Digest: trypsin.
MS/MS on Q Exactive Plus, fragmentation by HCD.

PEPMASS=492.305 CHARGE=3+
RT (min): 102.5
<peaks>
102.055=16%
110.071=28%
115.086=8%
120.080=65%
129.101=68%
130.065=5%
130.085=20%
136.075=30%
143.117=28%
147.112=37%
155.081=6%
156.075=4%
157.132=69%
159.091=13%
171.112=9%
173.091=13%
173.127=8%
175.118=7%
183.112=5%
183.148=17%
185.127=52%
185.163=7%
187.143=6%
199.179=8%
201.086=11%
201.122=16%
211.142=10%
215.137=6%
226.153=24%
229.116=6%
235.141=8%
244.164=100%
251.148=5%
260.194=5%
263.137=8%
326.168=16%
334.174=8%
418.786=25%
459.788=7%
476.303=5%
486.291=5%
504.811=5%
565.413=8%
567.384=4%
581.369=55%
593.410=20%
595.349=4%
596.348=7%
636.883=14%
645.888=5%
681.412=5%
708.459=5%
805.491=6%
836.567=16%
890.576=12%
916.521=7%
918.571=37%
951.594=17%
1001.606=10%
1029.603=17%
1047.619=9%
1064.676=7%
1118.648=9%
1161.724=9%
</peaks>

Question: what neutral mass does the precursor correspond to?
The value is 1473.893 Da, the product of (m/z − 1.00728) and 3.

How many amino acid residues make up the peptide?
Number of residues: 13.

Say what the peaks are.
mz,ion
147.112,y1
244.164,y2
567.384,y5
836.567,y7
418.786,y7^2
951.594,y8
476.303,y8^2
1064.676,y9
1161.724,y10
581.369,y10^2
645.888,y11^2
681.412,y12^2
185.127,b2
1118.648,b10
129.101,y1-18
130.085,y1-17
226.153,y2-18
636.883,y11-18^2
157.132,a2
173.091,internal AE-28
183.148,internal PL-28
201.086,internal AE
201.122,internal LD-28
211.142,internal PL
229.116,internal LD
326.168,internal PLD
595.349,internal PLDIR
102.055,imm. E

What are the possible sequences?
LAEPLDIRPLLPK 99%

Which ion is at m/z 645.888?
The peak at m/z 645.888 is y11^2: the last 11 residues (EPLDIRPLLPK), charge 2+.